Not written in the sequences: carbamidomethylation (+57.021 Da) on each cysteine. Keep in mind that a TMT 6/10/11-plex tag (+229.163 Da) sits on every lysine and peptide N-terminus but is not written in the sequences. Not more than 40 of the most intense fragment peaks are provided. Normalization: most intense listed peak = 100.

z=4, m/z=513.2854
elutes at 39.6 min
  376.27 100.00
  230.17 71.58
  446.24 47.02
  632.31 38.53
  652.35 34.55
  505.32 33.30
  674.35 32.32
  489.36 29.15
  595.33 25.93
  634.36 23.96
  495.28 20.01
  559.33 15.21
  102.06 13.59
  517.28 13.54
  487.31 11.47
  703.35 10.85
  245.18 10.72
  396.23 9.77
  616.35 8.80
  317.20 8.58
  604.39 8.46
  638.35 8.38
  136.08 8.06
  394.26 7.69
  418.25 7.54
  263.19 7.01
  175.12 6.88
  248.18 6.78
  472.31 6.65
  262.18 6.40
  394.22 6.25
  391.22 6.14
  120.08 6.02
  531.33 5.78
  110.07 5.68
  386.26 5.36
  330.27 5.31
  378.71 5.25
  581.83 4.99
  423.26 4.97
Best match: SEADAEKNLEEK (0.99)
Calculated monoisotopic mass: 2049.1198 Da | Explained intensity: 66% | Backbone bonds with an ion: 10 of 11 | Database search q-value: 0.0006 | Species: Mus musculus
Peak assignments: 102.06 imm. E, 230.17 whole tag, 317.20 b1, 376.27 y1, 418.25 a2, 446.24 b2, 472.31 internal KN, 487.31 y2-H2O, 505.32 y2, 517.28 b3, 595.33 b7++, 616.35 y3-H2O, 632.31 b4, 634.36 y3, 652.35 b8++, 703.35 b5

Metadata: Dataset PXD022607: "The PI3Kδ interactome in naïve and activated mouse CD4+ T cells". Organism of origin: Mus musculus. Sample details: material: CD4+ T cell blasts; extract: streptavidin affinity purification; mixed: p110δ-AviTag vs control pull-down, unstimulated vs TCR-stimulated. Protease used: trypsin. Precursors were fragmented using HCD; instrument: Q Exactive Plus.